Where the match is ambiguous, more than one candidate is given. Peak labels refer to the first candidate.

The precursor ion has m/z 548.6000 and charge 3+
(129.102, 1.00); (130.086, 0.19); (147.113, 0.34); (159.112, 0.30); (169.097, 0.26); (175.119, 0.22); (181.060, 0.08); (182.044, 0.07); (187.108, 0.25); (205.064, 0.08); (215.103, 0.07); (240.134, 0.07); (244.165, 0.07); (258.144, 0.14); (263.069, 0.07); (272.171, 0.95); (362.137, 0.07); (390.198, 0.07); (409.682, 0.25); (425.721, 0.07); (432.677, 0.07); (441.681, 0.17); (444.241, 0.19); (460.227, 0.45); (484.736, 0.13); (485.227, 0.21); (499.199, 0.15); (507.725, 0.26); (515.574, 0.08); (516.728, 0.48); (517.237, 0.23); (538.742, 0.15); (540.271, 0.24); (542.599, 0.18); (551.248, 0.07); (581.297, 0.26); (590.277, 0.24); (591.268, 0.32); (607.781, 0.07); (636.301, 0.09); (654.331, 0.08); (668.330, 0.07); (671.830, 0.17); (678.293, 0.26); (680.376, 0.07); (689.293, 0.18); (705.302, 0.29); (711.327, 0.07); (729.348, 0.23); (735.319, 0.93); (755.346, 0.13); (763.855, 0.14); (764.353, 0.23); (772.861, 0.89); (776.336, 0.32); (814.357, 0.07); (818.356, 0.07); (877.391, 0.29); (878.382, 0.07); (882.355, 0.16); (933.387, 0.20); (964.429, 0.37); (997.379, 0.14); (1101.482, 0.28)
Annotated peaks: 129.10 = y1-H2O; 130.09 = y1-NH3; 147.11 = y1; 159.11 = a2; 169.10 = b2-H2O; 187.11 = b2; 258.14 = y2-H2O; 390.20 = y3; 425.72 = b8-H2O(2+); 444.24 = internal SDKI; 515.57 = y14(3+); 542.60 = p-H2O(3+); 551.25 = y10(2+); 590.28 = y5; 607.78 = y11(2+); 671.83 = y12(2+); 680.38 = b6; 705.30 = y6; 729.35 = y13(2+); 763.86 = y14-H2O(2+); 764.35 = y14-NH3(2+); 772.86 = y14(2+); 776.34 = y7; 877.39 = y8; 964.43 = y9; 1101.48 = y10
Candidate: VSDKIHSTADEANEK (prob. 0.99)
PTMs: none | Formula: C67H110N20O28 | Calculated monoisotopic mass: 1642.7798 Da | Precursor error: -1.0 ppm | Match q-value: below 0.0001 | Precursor neutral mass: 1642.778 Da

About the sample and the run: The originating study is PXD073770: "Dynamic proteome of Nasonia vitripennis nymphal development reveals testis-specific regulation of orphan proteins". The specimen is from Nasonia vitripennis. Digestion protease: trypsin. Acquisition instrument: Q Exactive HF.